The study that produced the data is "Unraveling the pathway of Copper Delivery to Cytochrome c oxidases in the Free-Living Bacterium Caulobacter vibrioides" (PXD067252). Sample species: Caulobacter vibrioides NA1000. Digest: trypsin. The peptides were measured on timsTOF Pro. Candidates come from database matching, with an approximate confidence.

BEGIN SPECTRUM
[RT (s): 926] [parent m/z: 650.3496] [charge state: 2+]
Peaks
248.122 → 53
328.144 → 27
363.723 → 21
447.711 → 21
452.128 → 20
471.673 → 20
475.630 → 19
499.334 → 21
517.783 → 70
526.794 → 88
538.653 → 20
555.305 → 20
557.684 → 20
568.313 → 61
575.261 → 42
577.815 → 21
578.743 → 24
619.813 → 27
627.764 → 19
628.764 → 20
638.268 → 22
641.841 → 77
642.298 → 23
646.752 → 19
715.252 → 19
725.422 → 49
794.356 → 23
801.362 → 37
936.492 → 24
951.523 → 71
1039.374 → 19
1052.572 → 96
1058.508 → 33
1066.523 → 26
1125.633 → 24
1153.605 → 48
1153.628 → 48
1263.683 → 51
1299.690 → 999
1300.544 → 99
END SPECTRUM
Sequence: KLTRPEPETTQ
Est. probability: 99%
Mods: none
Elemental formula: C55H94N16O20
Theoretical neutral mass: 1298.6830 Da
Bonds covered: 6 of 10
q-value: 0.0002
Source protein: TonB-dependent receptor (CCNA_00210, A0A0H3C4Q2)
Position in protein: 588-598
Cleavage: one end was not made by the enzyme
Marked peaks: y2 = 248.122 | y5 = 575.261 | y7 = 801.362 | y9 = 1058.508 | b4 = 499.334 | b6 = 725.422 | b8 = 951.523 | b9 = 1052.572 | b9^2 = 526.794 | b10 = 1153.628 | y10-18 = 1153.605 | b9-18^2 = 517.783 | b10-18^2 = 568.313 | precursor-17^2 = 641.841 | precursor = 1299.690